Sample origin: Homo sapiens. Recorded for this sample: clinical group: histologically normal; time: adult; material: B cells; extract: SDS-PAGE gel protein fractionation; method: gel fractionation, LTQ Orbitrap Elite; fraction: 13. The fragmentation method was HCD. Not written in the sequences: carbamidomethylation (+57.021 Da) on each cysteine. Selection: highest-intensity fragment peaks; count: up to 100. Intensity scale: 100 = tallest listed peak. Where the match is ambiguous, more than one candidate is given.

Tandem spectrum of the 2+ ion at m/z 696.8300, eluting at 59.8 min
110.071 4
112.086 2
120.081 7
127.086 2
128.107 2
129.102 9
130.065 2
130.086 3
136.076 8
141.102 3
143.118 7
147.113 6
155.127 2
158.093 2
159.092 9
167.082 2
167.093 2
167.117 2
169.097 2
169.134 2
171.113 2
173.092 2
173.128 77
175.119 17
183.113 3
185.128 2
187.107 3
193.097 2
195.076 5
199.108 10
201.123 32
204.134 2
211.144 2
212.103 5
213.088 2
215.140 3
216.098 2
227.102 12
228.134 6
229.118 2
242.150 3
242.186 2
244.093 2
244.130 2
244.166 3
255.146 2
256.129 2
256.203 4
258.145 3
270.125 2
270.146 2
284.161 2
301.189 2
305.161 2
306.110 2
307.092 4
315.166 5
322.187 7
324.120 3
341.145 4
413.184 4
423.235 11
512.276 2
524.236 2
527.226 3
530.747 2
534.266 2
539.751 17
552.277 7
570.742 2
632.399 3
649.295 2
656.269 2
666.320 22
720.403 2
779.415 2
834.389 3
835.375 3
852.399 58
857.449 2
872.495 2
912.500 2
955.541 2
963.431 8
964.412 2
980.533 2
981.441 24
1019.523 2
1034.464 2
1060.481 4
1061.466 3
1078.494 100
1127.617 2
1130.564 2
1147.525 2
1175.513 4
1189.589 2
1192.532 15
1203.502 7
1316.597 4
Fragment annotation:
112.086,immonium R-17
120.081,immonium F
158.093,y1-17
159.092,immonium W
173.128,a2
175.119,y1
183.113,b2-18
199.108,int(PE-28)
201.123,b2
212.103,int(NP)
216.098,int(NE-28)
227.102,int(PE)
228.134,int(LN)
244.093,int(NE)
305.161,y2-17
315.166,b3
322.187,y2
341.145,int(NPE)
413.184,int(PEW)
423.235,y3
524.236,b5-17
527.226,int(NPEW)
530.747,y8-18^2+
534.266,y4-18
539.751,y8^2+
552.277,y4
649.295,y5-17
656.269,int(PEWNE)
666.320,y5
834.389,y6-18
835.375,y6-17
852.399,y6
963.431,y7-18
964.412,y7-17
981.441,y7
1060.481,y8-18
1061.466,y8-17
1078.494,y8
1175.513,y9-17
1192.532,y9
Best match: SLNPEWNETFR [0.99]
Modified residues: none | Calculated monoisotopic mass: 1391.6470 Da | Precursor mass error: -1.1 ppm | Intensity explained: 75% | Cleavages seen: 9 of 10 | Species: Homo sapiens | Observed mass: 1391.645 Da | Order not shown by the fragments: S1-L2